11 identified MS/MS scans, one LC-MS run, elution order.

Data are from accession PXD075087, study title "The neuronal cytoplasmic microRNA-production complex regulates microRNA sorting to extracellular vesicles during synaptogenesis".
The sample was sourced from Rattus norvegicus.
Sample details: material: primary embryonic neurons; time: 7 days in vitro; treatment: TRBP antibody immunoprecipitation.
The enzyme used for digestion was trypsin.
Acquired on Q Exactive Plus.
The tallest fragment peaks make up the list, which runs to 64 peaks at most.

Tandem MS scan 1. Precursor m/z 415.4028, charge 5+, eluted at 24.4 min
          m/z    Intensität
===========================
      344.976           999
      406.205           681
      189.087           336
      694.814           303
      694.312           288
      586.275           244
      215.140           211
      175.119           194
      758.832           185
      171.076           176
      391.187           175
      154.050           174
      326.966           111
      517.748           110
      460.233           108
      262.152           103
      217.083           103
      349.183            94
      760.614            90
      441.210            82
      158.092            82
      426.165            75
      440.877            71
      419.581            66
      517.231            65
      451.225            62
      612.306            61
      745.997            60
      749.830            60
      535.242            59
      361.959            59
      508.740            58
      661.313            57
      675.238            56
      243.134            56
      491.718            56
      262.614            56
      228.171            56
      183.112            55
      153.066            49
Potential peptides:
1. SEVKLESEHDRDLEGSSR (very high)
Modifications: none
Matched intensity: 61%
Interpreted peaks: y1-17 158.092; y1 175.119; a2 189.087; int(LE-28) 215.140; b2 217.083; int(VK) 228.171; int(LE) 243.134; y2 262.152; y3 349.183; y10^3 391.187; y4 406.205; y8-18^2 451.225; y8^2 460.233; y9-18^2 508.740; y5-18 517.231; y9^2 517.748; y5 535.242; y10^2 586.275; y12^2 694.312; y12^2 M+1 694.814; y13-18^2 749.830; y13^2 758.832

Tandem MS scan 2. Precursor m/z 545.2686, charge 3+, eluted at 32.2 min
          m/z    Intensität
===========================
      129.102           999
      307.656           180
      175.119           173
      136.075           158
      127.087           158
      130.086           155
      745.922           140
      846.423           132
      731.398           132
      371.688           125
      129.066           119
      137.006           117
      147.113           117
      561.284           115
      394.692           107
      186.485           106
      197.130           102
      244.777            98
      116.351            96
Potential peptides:
1. RKC[+57.0215]DEVDGIDEVAK (high)
Modifications: carbamidomethylation on C3
Matched intensity: 53%
Interpreted peaks: y1-18 129.102; y1-17 130.086; y1 147.113; b6^2 394.692; y5 561.284; y7 731.398; y8 846.423

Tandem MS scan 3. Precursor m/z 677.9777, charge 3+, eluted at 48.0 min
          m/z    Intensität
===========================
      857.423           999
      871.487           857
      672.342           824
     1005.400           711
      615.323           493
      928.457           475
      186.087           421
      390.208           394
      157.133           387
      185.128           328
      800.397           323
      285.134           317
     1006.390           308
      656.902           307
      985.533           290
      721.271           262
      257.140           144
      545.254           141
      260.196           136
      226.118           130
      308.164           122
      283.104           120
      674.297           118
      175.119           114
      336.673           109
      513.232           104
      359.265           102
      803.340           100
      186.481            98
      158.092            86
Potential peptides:
1. HFPYEESDVAGGAGPQSQR (very high)
Modifications: none
Matched intensity: 67%
Interpreted peaks: y1-17 158.092; y1 175.119; int(AGG) 186.087; int(PQ) 226.118; a2 257.140; b2 285.134; y5^2 308.164; y6^2 336.673; y3 390.208; b4 545.254; y5 615.323; y6 672.342; b5 674.297; int(PYEESD) 721.271; y8 800.397; b6 803.340; y9 857.423; y10 928.457; b8 1005.400

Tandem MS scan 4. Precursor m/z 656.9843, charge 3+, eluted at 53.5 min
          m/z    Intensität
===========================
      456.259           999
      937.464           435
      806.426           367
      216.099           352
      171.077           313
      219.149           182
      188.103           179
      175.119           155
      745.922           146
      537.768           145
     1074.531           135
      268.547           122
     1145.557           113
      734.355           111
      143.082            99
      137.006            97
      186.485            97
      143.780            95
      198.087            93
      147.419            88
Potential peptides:
1. NTLSSFSSAHMGGHVPSPR (high)
Modifications: none
Matched intensity: 69%
Interpreted peaks: y1 175.119; a2 188.103; b2-18 198.087; b2 216.099; y4 456.259; y10^2 537.768; y8 806.426; y9 937.464; y10 1074.531; y11 1145.557

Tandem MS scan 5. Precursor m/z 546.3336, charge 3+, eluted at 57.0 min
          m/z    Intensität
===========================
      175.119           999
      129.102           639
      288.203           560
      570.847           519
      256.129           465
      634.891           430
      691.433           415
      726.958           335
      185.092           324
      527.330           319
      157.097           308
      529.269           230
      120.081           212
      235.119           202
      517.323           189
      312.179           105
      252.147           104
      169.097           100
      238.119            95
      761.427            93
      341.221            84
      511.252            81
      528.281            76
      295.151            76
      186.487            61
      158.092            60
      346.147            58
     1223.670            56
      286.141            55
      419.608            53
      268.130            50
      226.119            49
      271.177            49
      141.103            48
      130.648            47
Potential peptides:
1. SPALKSPLQSVVVRR (high)
Modifications: none
Matched intensity: 61%
Interpreted peaks: int(PA-28) 141.103; a2 157.097; y1-17 158.092; int(PA) 169.097; y1 175.119; b2 185.092; b3-18 238.119; b3 256.129; y14^3 517.323; y9^2 527.330; y10^2 570.847; y11^2 634.891; y12^2 691.433; y13^2 726.958

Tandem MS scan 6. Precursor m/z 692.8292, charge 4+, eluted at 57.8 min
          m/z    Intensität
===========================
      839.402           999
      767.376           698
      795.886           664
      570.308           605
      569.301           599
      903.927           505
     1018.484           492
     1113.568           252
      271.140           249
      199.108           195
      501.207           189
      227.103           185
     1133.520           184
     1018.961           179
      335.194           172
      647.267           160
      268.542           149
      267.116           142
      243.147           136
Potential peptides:
1. LPEYMVTQESGPAHRKEFTMTC[+57.0215]R (high)
Modifications: carbamidomethylation on C22
Matched intensity: 58%
Interpreted peaks: int(PE-28) 199.108; int(PE) 227.103; y12^2 767.376; y13^2 795.886; y14^2 839.402; y15^2 903.927; y17^2 1018.484; y19^2 1133.520

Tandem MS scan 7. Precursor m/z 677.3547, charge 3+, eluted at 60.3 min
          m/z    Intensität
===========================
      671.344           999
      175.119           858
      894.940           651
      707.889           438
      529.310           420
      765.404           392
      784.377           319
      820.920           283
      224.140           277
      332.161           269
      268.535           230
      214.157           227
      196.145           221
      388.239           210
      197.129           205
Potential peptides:
1. QLMQDELDRKEEQVLR (high)
Modifications: none
Matched intensity: 76%
Interpreted peaks: y1 175.119; a2 214.157; b2-18 224.140; y8^2 529.310; precursor-18^3 671.344; y11^2 707.889; y12^2 765.404; y13-17^2 820.920; y14^2 894.940

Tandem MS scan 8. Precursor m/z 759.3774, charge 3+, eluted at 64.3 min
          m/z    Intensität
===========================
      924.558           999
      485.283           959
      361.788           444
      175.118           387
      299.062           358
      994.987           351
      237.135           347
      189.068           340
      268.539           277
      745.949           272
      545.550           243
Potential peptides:
1. MGVSETSDETISDPTKLPVNR (high)
Modifications: none
Matched intensity: 61%
Interpreted peaks: y1 175.118; b2 189.068; y4 485.283; y8 924.558; y18^2 994.987

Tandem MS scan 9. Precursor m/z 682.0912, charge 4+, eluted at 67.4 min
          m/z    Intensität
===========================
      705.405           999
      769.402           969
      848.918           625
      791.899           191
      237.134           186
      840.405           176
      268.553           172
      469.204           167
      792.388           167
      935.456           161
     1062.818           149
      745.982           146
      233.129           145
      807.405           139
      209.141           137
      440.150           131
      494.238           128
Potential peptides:
1. HVQELAEQLYKNENPYPAVAM[+15.9949]HK (high)
Modifications: oxidation on M21
Matched intensity: 78%
Interpreted peaks: a2 209.141; b2 237.134; b4 494.238; y7-64 705.405; y7 769.402; b13^2 791.899; b7 807.405; b14-17^2 840.405; b14^2 848.918; b8 935.456

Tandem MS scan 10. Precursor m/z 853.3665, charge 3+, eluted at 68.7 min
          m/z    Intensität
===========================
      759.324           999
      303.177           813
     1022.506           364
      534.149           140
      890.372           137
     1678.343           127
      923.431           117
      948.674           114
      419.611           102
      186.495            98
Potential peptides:
1. GRPYSYQAVC[+57.0215]EEDLMPEDDQR (high)
Modifications: carbamidomethylation on C10
Matched intensity: 85%
Interpreted peaks: y2 303.177; int(C[+57.0215]EED) 534.149; y6 759.324; y7 890.372; b8 923.431; b9 1022.506

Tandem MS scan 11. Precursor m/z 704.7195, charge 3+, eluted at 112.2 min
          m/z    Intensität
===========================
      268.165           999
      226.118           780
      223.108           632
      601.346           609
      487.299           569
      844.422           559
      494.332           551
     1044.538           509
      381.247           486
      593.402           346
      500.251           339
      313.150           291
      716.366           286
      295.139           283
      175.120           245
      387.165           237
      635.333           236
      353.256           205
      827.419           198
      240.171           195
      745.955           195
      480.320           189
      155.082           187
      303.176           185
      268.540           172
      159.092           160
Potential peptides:
1. SYPGLLIVPQSIQDNALQR (high)
Modifications: none
Matched intensity: 86%
Interpreted peaks: int(PG) 155.082; y1 175.120; a2 223.108; int(PQ) 226.118; int(PGL) 268.165; int(PQS-18) 295.139; y2 303.176; int(PQS) 313.150; int(PGLL) 381.247; b4-18 387.165; y4 487.299; int(PGLLI) 494.332; b5-18 500.251; int(PGLLIV) 593.402; y5 601.346; y11^2 635.333; y6 716.366; y7 844.422; y9 1044.538